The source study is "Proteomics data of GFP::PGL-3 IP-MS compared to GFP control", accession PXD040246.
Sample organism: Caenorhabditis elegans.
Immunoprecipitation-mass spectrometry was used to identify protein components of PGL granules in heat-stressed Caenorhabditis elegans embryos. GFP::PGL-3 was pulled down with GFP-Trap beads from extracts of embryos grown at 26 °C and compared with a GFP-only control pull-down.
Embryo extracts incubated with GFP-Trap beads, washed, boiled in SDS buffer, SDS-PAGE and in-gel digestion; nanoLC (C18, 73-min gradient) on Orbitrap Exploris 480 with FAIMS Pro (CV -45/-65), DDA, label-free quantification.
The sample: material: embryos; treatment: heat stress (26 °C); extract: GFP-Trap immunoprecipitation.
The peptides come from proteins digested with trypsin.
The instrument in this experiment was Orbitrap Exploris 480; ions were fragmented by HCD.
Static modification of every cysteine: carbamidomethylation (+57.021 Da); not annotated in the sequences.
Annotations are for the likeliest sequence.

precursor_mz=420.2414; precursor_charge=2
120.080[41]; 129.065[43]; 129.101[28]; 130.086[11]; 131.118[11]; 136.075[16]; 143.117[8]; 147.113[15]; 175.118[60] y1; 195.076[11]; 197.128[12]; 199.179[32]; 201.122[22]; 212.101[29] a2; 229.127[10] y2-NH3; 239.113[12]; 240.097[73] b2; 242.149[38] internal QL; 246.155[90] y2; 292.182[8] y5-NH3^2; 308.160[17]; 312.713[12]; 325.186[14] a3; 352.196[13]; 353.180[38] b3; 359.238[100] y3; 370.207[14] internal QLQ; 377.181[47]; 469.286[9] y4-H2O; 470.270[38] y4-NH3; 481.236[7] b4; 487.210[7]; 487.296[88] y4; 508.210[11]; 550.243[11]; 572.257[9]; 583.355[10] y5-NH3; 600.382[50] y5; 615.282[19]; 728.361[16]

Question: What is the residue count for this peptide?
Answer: The peptide has 7 residues.

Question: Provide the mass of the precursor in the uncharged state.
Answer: From (m/z − 1.00728) × 2 we get 838.468 Da.

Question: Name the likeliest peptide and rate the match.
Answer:
#1 (pyro)-QQLQIAR | 99%

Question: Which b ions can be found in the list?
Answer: b2, b3 and b4.

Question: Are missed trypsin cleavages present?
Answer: The peptide contains none.